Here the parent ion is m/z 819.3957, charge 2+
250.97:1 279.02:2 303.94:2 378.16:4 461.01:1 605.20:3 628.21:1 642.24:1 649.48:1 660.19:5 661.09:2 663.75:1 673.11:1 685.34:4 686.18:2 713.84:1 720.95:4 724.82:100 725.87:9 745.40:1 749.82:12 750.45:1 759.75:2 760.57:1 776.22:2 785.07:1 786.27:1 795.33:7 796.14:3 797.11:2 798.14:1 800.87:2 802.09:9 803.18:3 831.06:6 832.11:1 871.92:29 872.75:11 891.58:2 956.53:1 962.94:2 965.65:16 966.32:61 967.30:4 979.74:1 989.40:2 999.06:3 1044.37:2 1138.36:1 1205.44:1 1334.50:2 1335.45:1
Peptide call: (-17.03)-QVHISGIRDSEEER
Reliability: 90%
Formula: C67H108N22O26; Share of listed intensity explained: 2%; Bond coverage: 2 of 13; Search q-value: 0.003; Measured neutral mass: 1636.777 Da
Matched peaks: 605.20 (b6); 1334.50 (b12); 1335.45 (b12 isotope)

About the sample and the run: Enzyme used for proteolysis: trypsin. Fragmentation was carried out by CID. MS2 resolution: low (0.5 m/z tolerance).